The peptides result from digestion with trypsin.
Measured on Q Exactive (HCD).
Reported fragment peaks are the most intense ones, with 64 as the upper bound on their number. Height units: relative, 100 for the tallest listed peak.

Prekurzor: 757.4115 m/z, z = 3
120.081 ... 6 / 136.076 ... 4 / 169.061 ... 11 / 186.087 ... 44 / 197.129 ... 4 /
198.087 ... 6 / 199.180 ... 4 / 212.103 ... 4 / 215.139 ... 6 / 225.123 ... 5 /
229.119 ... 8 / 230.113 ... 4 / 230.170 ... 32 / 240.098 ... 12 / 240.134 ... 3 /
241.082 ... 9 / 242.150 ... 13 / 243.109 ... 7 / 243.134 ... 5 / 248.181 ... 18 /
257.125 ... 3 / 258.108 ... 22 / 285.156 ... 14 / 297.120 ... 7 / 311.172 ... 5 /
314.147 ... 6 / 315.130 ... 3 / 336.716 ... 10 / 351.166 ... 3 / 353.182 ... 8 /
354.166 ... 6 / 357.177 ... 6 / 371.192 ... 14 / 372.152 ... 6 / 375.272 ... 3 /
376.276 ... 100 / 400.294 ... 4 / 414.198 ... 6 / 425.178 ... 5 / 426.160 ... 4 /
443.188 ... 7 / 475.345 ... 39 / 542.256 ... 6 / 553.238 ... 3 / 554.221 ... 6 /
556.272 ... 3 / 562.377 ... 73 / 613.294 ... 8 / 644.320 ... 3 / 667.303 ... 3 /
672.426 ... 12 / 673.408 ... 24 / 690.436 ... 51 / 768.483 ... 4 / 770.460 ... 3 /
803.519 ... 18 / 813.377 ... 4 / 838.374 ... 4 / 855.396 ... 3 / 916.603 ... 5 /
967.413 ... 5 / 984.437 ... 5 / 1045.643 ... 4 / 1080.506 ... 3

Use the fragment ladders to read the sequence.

The precursor, m/z 757.4115 with charge state 3+, has neutral mass 2269.213 Da.

The y series goes from the C-terminus, and its starting value is water plus a proton (19.018):
y1 376.276: +357.258 = K(+229.16)
y2 475.345: +99.069 = V
y3 562.377: +87.032 = S
y4 690.436: +128.059 = Q
y5 803.519: +113.083 = L/I
y6 916.603: +113.084 = L/I
y7 1045.643: +129.040 = E
Step from the final y ion to the whole peptide (MH+): 1224.58 = residues not identified by this step

b ions read from the N-terminal end; the starting point is a proton (1.007):
b2 186.087: +185.080 = maybe A + N, or G + Q; order not shown
b3 285.156: +99.069 = V
b4 414.198: +129.042 = E
b5 542.256: +128.058 = Q
b6 613.294: +71.038 = A
b8 855.396: +242.102 = maybe N + Q; order not shown
b9 984.437: +129.041 = E

Given the precursor mass, the b ion at 984.437 and the y ion at 1045.643 break bonds that are 241.15 apart: maybe L/I + Q; order not shown

These singly charged ions give only part of the sequence: <185.080>VEQA<242.102>E<241.15>ELLQSVK(+229.16). L stands for leucine or isoleucine, which have the same mass.

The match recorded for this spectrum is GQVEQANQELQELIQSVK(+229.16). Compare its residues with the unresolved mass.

GQ accounts for the 185.080 gap (calc. 185.080).
NQ accounts for the 242.102 gap (calc. 242.102).
LQ accounts for the 241.15 gap (calc. 241.143).
Whole peptide: calculated 2269.212 Da, measured 2269.213.

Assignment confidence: 99%
Assigned peaks: 169.06: b2-NH3; 186.09: b2; 215.14: EL-CO internal; 225.12: EL-H2O internal; 229.12: VE internal; 230.11: EQ-CO internal; 230.17: tag ion; 240.10: EQ-H2O internal; 242.15: LQ internal; 243.11: NQ internal; 243.13: EL internal; 258.11: EQ internal; 285.16: b3; 314.15: QAN internal; 336.72: y4-H2O++; 353.18: QEL-H2O internal; 357.18: QVE internal; 371.19: QEL internal; 372.15: NQE internal; 376.28: y1; 414.20: b4; 443.19: EQAN internal; 475.35: y2; 542.26: b5; 562.38: y3; 613.29: b6; 672.43: y4-H2O; 673.41: y4-NH3; 690.44: y4; 803.52: y5; 838.37: b8-NH3; 855.40: b8; 916.60: y6; 967.41: b9-NH3; 984.44: b9; 1045.64: y7; 1080.51: b10-NH3